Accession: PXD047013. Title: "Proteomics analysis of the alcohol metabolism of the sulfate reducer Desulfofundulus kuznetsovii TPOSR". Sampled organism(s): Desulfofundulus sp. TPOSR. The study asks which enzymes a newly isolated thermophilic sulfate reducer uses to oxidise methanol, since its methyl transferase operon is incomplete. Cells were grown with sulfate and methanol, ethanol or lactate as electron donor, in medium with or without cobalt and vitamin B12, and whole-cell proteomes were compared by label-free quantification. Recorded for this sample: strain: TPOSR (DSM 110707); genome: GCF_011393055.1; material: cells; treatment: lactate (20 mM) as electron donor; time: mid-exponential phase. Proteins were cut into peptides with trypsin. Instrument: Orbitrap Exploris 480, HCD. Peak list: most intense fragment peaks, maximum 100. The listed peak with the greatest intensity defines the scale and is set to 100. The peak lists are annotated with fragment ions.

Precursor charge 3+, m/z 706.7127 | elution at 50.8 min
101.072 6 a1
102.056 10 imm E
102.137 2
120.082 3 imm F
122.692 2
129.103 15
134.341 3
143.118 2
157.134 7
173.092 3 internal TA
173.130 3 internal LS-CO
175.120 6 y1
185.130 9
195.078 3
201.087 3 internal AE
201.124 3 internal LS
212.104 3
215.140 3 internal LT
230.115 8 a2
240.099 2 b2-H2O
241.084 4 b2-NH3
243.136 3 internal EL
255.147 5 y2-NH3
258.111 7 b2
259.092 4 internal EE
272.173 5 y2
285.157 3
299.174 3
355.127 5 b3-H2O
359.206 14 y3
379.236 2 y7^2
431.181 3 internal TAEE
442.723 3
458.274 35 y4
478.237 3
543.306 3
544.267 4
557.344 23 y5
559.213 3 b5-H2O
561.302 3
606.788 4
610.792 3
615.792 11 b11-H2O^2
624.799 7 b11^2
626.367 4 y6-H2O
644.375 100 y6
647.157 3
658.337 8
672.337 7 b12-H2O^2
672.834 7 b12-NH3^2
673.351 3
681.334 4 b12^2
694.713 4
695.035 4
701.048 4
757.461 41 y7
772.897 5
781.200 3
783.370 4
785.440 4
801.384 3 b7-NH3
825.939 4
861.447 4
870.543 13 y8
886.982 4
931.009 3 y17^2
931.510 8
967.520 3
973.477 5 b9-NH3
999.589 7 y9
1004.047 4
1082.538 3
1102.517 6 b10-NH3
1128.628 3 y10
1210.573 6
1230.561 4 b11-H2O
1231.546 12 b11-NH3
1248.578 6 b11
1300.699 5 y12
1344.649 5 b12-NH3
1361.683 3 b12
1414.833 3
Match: QEN[Deamidated]GFKLTAEELLSVVSPR - good, 95%
PTMs: deamidation on N3
Elemental formula: C93H152N24O32
Theoretical neutral mass: 2117.1004 Da
Bond coverage: 12 of 18
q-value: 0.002
Protein match: Aminotransferase (SAMN02745219_00479, A0A1M6BQT0)
Protein positions: 145-163
Observed mass: 2117.116 Da